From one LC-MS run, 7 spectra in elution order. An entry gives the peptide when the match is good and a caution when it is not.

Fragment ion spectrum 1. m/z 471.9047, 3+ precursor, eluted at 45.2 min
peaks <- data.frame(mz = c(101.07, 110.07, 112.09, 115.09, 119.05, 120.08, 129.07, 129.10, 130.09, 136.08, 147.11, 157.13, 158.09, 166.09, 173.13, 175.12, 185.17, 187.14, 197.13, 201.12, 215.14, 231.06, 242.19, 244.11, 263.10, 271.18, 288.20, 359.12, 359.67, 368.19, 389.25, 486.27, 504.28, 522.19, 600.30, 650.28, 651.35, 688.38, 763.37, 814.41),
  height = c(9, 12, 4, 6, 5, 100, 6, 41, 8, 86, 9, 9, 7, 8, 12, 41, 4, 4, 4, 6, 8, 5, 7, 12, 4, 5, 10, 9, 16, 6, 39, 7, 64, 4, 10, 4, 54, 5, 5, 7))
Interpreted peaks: 175.12: y1 +R, 288.20: y2 +L, 389.25: y3 +T, 504.28: y4 +D, 651.35: y5 +F, 814.41: y6 +Y, 242.19: b2 +LK, 600.30: b5 +N[+0.9840]DQ, 763.37: b6 +Y, 158.09: y1-NH3, 271.18: y2-NH3, 486.27: y4-H2O, 187.14: internal-TL-CO, 197.13: internal-TL-H2O, 215.14: internal-TL, 231.06: internal-N[+0.9840]D, 263.10: internal-FD, 359.12: internal-N[+0.9840]DQ, 522.19: internal-N[+0.9840]DQY, 101.07: Q immonium, 112.09: R-NH3 immonium, 120.08: F immonium, 136.08: Y immonium
Peptide: LKN[+0.9840]DQYFDTLR
Certainty: 0.90
Runners-up: LKNDQ[+0.9840]YFDTLR 0.05

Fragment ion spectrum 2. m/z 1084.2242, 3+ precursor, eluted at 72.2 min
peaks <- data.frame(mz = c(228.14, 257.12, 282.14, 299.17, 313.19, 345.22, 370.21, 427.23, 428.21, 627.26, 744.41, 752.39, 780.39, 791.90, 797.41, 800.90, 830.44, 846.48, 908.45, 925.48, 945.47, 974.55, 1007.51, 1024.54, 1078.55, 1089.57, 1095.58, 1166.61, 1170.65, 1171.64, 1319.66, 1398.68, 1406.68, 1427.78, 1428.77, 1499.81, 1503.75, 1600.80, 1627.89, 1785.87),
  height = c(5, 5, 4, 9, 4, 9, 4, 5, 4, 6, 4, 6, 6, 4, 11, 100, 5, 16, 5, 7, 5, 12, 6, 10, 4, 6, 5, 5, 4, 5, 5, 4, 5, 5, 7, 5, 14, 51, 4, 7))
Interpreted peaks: 345.22: y3 +AVR, 846.48: y7, 974.55: y8 +Q, 1089.57: y9 +D, 1319.66: y11 +TE, 1406.68: y12 +S, 1503.75: y13 +P, 752.39: y13++, 1600.80: y14 +P, 800.90: y14++, 1785.87: y16 +GQ, 313.19: b3 +ALQ, 797.41: b7, 925.48: b8 +Q, 1024.54: b9 +V, 1095.58: b10 +A, 1166.61: b11 +A, 791.90: y14-H2O++, 780.39: b7-NH3, 908.45: b8-NH3, 1007.51: b9-NH3, 1078.55: b10-NH3, 228.14: internal-NL, 257.12: internal-AGQ, 282.14: internal-PPS, 299.17: internal-QVA, 370.21: internal-QVAA, 427.23: internal-QIGQ, 627.26: internal-PPSTED
Peptide: ALQEQNLQVAAGQIGQPPSTEDQPYQIAVR via the M+1 peak
Certainty: 0.99

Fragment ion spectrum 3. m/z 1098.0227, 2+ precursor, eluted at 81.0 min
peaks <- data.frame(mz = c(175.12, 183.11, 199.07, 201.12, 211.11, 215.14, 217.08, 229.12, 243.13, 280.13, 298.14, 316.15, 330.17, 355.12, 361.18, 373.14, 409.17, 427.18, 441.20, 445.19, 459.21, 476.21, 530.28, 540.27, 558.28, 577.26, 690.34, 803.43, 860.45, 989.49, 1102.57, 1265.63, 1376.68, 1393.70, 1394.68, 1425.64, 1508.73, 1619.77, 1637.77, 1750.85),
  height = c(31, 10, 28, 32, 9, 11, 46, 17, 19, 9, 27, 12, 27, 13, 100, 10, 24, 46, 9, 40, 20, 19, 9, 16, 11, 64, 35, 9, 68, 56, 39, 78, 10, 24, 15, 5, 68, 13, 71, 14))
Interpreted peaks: 175.12: y1 +R, 361.18: y3 +GE, 476.21: y4 +D, 577.26: y5 +T, 690.34: y6 +I, 803.43: y7 +L, 860.45: y8 +G, 989.49: y9 +E, 1102.57: y10 +L, 1265.63: y11 +Y, 1393.70: y12 +Q, 1508.73: y13 +N[+0.9840], 1637.77: y14 +E, 1750.85: y15 +I, 229.12: b2 +EV, 316.15: b3 +S, 445.19: b4 +E, 558.28: b5 +I, 1376.68: y12-NH3, 1619.77: y14-H2O, 211.11: b2-H2O, 298.14: b3-H2O, 427.18: b4-H2O, 540.27: b5-H2O, 201.12: a2, 530.28: a5, 199.07: internal-SE-H2O, 215.14: internal-IT, 217.08: internal-SE, 243.13: internal-EI, 330.17: internal-SEI, 355.12: internal-EN[+0.9840]Q-H2O, 373.14: internal-EN[+0.9840]Q, 459.21: internal-SEIE
Peptide: EVSEIEN[+0.9840]QYLEGLITDGER
Certainty: 0.90
Runners-up: EVSEIENQ[+0.9840]YLEGLITDGER 0.05

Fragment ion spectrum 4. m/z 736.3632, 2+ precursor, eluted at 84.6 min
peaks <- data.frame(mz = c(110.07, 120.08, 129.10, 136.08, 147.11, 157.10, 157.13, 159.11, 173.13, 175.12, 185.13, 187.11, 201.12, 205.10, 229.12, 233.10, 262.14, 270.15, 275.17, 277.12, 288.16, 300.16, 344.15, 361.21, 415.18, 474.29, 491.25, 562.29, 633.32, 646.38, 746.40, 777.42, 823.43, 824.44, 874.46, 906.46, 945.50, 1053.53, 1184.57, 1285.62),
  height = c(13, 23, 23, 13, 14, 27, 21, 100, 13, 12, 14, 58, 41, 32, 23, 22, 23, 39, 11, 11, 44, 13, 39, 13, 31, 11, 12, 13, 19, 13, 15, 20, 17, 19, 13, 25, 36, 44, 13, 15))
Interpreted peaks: 147.11: y1 +K, 262.14: y2 +N[+0.9840], 361.21: y3 +V, 474.29: y4 +L, 646.38: y6 +TA, 777.42: y7 +M, 906.46: y8 +E, 1053.53: y9 +F, 1184.57: y10 +M, 1285.62: y11 +T, 187.11: b2 +SV, 288.16: b3 +T, 129.10: y1-H2O, 270.15: b3-H2O, 159.11: a2, 157.13: internal-AL-CO, 173.13: internal-VT-CO, 185.13: internal-AL, 201.12: internal-VT, 205.10: internal-TM-CO, 233.10: internal-TM, 277.12: internal-FE, 120.08: F immonium
Peptide: SVTMFEMTALVN[+0.9840]K
Certainty: 0.99

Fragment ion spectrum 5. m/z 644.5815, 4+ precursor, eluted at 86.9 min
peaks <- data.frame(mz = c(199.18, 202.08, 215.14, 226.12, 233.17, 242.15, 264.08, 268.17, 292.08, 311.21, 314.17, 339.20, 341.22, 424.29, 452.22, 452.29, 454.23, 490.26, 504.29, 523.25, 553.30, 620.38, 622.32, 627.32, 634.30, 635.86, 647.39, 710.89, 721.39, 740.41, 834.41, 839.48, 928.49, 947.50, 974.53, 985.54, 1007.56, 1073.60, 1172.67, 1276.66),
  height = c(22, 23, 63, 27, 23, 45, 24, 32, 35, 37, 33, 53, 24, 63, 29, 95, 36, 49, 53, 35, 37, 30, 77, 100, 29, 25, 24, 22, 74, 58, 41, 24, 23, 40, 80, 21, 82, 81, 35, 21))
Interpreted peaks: 490.26: y4, 627.32: y5 +H, 314.17: y5++, 740.41: y6 +I, 839.48: y7 +V, 1007.56: y9 +PA, 504.29: y9++, 292.08: b2 +MC[+57.0215], 264.08: a2, 268.17: internal-PAV, 341.22: internal-NLI
Peptide: MC[+57.0215]SNLILLRN[+0.9840]GYMPAVIHSIDR via the M+1 peak
Certainty: 0.85
Runners-up: MC[+57.0215]SN[+0.9840]LILLRNGYMPAVIHSIDR via the M+1 peak 0.05

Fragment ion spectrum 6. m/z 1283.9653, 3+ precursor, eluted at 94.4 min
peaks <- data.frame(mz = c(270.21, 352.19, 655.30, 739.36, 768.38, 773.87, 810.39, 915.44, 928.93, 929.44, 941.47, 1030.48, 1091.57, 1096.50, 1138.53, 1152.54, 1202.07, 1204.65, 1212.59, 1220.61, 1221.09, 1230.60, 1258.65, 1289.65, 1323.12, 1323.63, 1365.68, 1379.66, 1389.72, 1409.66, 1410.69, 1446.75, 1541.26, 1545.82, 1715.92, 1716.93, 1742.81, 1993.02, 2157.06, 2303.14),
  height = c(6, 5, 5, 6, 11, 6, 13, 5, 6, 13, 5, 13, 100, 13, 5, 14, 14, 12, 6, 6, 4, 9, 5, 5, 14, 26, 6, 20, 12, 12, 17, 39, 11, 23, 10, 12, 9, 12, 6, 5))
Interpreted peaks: 739.36: y7, 810.39: y8 +A, 1091.57: y11 +PLA, 1204.65: y12 +I, 1389.72: y14 +GQ, 1446.75: y15 +G, 1545.82: y16 +V, 1715.92: y18 +GI, 1993.02: y21 +GGY, 2303.14: y23 +FY, 1220.61: y24++ +H, 1541.26: y29++, 655.30: b7, 768.38: b8 +I, 915.44: b9 +F, 1030.48: b10 +D, 1409.66: b13 +IEH, 773.87: b14++ +H, 928.93: b16++ +FY, 1152.54: b21++, 1202.07: b22++ +V, 1230.60: b23++ +G, 1323.12: b25++ +GQ, 1379.66: b26++ +I, 929.44: b16++ 13C, 1323.63: b25++ 13C, 1716.93: y18 13C
Peptide: GKGGSMHIFDIEHHFYGGYGIVGGQIPLAAGMAFASR via the M+1 peak
Certainty: 0.90

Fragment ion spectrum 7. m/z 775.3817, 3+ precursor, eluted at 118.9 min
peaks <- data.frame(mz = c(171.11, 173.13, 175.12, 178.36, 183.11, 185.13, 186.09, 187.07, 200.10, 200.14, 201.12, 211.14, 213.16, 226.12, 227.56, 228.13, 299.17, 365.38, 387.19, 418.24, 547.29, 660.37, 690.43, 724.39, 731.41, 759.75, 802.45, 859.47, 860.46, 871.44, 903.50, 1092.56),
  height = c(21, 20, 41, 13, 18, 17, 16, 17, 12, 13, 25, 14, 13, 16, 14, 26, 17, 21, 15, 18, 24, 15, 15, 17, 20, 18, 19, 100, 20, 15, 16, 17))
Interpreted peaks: 175.12: y1 +R, 418.24: y4 +ATA, 547.29: y5 +E, 660.37: y6 +L, 731.41: y7 +A, 802.45: y8 +A, 859.47: y9 +G, 186.09: b2 +NA, 200.10: internal-GAA, 228.13: internal-VGA, 299.17: internal-VGAA, 387.19: internal-EASV
Peptide: NASAFIQVSC[+57.0215]EASVGAALEATAR via the M+1 peak
Certainty: 0.65
Runners-up: N[+0.9840]ASAFIQVSC[+57.0215]EASVGAALEATAR 0.15; NASAFIQ[+0.9840]VSC[+57.0215]EASVGAALEATAR 0.05

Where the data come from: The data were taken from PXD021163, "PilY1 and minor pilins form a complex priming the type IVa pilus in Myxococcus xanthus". The sample originates from Myxococcus xanthus DK 1622. Sample details: strain: DK1622 derivative. The digesting enzyme was trypsin. Instrument used: Q Exactive.